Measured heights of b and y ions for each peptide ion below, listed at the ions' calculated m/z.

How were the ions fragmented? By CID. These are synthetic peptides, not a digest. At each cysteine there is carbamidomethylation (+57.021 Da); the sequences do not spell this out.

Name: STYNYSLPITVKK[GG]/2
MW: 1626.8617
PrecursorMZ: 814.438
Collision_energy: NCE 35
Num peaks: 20
261.16 6 y1
389.25 23 y2
466.19 3 b4
488.32 6 y3
589.37 20 y4
629.26 12 b5
638.87 5 y10^2
702.45 4 y5
716.29 3 b6
720.40 13 y11^2
799.50 100 y6
829.37 8 b7
912.59 18 y7
999.62 44 y8
1039.51 4 b9
1140.56 1 b10
1162.68 11 y9
1239.63 4 b11
1276.73 5 y10
1367.72 3 b12

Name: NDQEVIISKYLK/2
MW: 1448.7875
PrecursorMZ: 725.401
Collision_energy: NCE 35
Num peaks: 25
230.08 3 b2
260.20 6 y2
358.14 15 b3
423.26 21 y3
482.32 2 y8^2
487.18 30 b4
546.84 1 y9^2
551.36 15 y4
586.25 22 b5
595.81 2 b10^2
610.87 56 y10^2
638.39 60 y5
652.35 3 b11^2
668.38 24 y11^2
699.33 25 b6
751.47 63 y6
812.41 11 b7
864.56 100 y7
899.45 5 b8
963.62 61 y8
1027.54 5 b9
1092.67 36 y9
1190.61 12 b10
1220.72 7 y10
1303.69 14 b11

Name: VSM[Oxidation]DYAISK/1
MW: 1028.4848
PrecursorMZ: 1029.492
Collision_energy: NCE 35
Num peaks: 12
334.14 1 b3
347.23 12 y3
418.27 29 y4
449.17 19 b4
581.33 100 y5
612.23 9 b5
683.27 52 b6
696.36 19 y6
796.35 59 b7
843.39 12 y7
883.39 15 b8
930.42 7 y8

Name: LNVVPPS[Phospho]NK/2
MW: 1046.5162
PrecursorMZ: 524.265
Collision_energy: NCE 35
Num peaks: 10
228.13 8 b2
327.20 18 b3
410.70 1 y7^2
426.27 100 b4
428.15 1 y3
467.72 3 y8^2
622.26 45 y5
721.33 9 y6
820.40 4 y7
901.42 1 b8

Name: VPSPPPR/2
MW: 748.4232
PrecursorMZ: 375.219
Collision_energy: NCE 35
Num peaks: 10
197.13 15 b2
233.64 7 y4^2
272.17 4 y2
277.16 21 y5^2
284.16 10 b3
325.68 100 y6^2
369.22 13 y3
466.28 21 y4
553.31 38 y5
650.36 3 y6

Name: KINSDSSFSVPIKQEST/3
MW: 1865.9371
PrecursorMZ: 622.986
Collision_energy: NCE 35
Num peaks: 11
401.72 64 y7^2
483.73 5 b9^2
533.26 23 b10^2
592.29 5 y5
611.82 14 y11^2
766.41 9 b14^2
802.43 100 y7
830.93 32 b15^2
874.45 50 b16^2
966.45 5 b9
1065.52 23 b10

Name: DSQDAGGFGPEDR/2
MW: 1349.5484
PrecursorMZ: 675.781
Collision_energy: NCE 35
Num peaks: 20
290.15 4 y2
331.12 2 b3
389.18 2 y7^2
446.15 10 b4
516.24 26 y4
517.19 30 b5
573.26 100 y5
574.21 27 b6
574.75 19 y11^2
618.27 4 y12^2
631.23 11 b7
720.33 19 y6
777.35 33 y7
778.30 53 b8
834.37 78 y8
835.32 29 b9
905.41 23 y9
1020.44 23 y10
1061.42 4 b11
1176.44 4 b12

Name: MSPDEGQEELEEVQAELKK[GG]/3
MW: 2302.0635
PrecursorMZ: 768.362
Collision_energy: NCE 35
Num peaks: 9
502.33 9 y3
631.38 18 y4
702.41 27 y5
830.47 27 y6
872.44 36 y14^2
936.96 27 y15^2
994.48 18 y16^2
1043.00 100 y17^2
1086.52 45 y18^2

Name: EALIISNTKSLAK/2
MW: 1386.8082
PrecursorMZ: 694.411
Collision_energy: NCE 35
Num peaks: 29
201.09 4 b2
218.15 2 y2
314.17 22 b3
331.23 2 y3
381.23 9 y7^2
418.27 11 y4
424.75 3 y8^2
427.26 23 b4
481.29 9 y9^2
529.30 3 b10^2
537.83 21 y10^2
540.34 7 b5
546.36 5 y5
585.84 2 b11^2
594.37 25 y11^2
621.36 2 b12^2
627.37 3 b6
629.89 8 y12^2
647.41 6 y6
761.45 14 y7
842.46 3 b8
848.48 80 y8
961.57 100 y9
970.56 3 b9
1057.59 4 b10
1074.65 20 y10
1170.67 5 b11
1187.74 2 y11
1241.71 9 b12